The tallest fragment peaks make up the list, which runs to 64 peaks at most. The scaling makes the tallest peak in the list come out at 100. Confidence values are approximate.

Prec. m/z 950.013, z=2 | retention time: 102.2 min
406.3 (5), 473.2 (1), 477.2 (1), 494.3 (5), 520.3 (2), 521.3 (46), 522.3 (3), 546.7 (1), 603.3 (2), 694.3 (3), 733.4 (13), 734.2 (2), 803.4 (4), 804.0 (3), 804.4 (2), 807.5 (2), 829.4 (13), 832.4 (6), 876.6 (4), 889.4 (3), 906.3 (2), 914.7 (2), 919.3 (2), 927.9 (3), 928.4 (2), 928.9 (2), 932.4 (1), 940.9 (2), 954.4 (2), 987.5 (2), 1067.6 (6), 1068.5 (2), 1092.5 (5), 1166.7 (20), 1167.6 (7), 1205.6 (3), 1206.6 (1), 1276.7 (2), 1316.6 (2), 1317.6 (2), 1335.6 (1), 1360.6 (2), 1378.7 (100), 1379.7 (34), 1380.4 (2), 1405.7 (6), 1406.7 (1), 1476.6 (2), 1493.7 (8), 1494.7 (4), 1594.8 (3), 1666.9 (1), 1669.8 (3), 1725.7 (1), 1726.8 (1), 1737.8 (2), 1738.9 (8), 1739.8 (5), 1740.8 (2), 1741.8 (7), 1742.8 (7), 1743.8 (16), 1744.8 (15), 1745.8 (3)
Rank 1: (tmtpro)-TDPDVIFLAEAFTR (confidence 0.99)
Modified residues: a TMTpro tag on the N-terminus
Chemical formula: C81[13C]7H136N18[15N]2O26
Intensity explained: 67%
Bonds covered: 8 of 13
Protein match: Alpha-1,4-glucan:maltose-1-phosphate maltosyltransferase (glgE, A0A291QGE6)
Protein positions: 408-421
Protein's organism: Streptomyces formicae
Order not shown by the fragments: P3-D4, I6-F7, A11-R14
Fragment ions: y(12) 1378.7, b(2) 521.3, y(12) M+1 1379.7, y(10) 1166.7, b(4) 733.4, y(13) 1493.7, y(10) M+1 1167.6, b(5) 832.4, b(10) 1405.7, y(9) 1067.6, y(4) 494.3, b(7) 1092.5, b(1) 406.3, y(13) M+1 1494.7, b(2) M+1 522.3, b(8) 1205.6, y(6) 694.3, b(9) 1276.7, precursor-H2O++ 940.9, y(9) M+1 1068.5, b(4) M+1 734.2, b(10) M+1 1406.7, b(8) M+1 1206.6

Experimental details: Material from Streptomyces formicae was analysed. Conditions of this sample: material: whole-cell biomass; medium: SFM agar; time: 5 days growth. The protease used was trypsin. Spectra from Orbitrap Eclipse, fragmentation method CID. Fragment tolerance: 0.5 m/z.